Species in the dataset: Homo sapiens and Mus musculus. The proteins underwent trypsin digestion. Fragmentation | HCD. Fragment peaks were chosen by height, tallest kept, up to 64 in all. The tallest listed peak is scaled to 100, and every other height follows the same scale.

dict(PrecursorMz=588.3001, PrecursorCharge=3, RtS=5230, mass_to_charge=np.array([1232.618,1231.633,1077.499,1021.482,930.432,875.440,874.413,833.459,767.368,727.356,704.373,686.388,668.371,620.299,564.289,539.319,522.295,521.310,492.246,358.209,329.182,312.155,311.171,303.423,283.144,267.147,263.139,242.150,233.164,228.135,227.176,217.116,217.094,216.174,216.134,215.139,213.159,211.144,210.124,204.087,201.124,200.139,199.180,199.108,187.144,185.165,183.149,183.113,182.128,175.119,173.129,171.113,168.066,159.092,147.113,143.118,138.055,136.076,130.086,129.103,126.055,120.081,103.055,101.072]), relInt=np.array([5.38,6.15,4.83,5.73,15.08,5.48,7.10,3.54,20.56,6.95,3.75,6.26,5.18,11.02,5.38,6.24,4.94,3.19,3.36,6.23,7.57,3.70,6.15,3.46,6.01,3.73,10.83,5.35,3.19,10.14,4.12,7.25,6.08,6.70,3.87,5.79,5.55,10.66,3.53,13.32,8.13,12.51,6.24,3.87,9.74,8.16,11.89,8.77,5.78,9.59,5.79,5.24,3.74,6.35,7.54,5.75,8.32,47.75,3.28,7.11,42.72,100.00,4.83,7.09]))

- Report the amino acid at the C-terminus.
  Arginine, i.e. R.

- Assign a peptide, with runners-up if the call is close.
  QVTPLFFYFQN[HexNAc]R 90%

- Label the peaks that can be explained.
  175.119 -> y1, 492.246 -> y2, 620.299 -> y3, 767.368 -> y4, 930.432 -> y5, 1077.499 -> y6, 228.135 -> b2, 329.182 -> b3, 539.319 -> b5, 686.388 -> b6, 833.459 -> b7, 210.124 -> b2-H2O, 311.171 -> b3-H2O, 312.155 -> b3-NH3, 521.310 -> b5-H2O, 522.295 -> b5-NH3, 668.371 -> b6-H2O, 101.072 -> a1, 200.139 -> a2, 171.113 -> internal TP-CO, 173.129 -> internal VT-CO, 183.113 -> internal VT-H2O, 183.149 -> internal PL-CO, 199.108 -> internal TP, 201.124 -> internal VT, 211.144 -> internal PL, 120.081 -> Imm-F, 136.076 -> Imm-Y